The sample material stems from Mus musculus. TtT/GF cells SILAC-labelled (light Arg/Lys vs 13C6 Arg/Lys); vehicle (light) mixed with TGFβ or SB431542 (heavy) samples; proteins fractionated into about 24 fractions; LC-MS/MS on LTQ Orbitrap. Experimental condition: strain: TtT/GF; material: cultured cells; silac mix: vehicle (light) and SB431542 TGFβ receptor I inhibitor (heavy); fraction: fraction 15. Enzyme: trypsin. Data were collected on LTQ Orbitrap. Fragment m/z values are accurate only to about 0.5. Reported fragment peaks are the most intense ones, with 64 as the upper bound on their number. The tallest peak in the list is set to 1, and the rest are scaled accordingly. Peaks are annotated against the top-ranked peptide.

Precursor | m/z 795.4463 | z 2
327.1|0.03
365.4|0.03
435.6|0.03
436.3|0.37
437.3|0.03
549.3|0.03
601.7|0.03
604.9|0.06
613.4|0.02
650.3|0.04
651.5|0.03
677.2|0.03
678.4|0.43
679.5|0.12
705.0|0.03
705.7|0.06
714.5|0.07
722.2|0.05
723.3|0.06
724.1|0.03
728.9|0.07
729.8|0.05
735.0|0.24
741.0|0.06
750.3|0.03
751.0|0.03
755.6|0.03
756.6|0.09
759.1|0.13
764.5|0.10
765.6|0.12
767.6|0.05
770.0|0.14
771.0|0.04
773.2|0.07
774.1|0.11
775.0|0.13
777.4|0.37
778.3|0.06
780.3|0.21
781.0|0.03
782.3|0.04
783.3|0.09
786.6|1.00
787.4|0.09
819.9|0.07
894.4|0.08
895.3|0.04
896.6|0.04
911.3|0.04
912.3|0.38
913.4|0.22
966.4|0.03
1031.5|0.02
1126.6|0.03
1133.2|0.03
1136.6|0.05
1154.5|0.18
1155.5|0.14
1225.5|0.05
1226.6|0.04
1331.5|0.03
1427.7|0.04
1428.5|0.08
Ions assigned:
436.3  y4+
437.3  y4+ M+1
678.4  y6+
679.5  y6+ M+1
714.5  y13++
780.3  b7-NH3+
786.6  precursor-H2O++
894.4  b8-H2O+
912.3  b8+
913.4  b8+ M+1
1031.5  y9+
1126.6  a10+
1136.6  b10-H2O+
1154.5  b10+
1155.5  b10+ M+1
1225.5  b11+
1226.6  b11+ M+1
1427.7  y13+
Proposed sequence: R(+6.02)PVVTTHDLEAPSR(+6.02)
Probability: 40%
Other possibilities: another sequence or form, probability 60%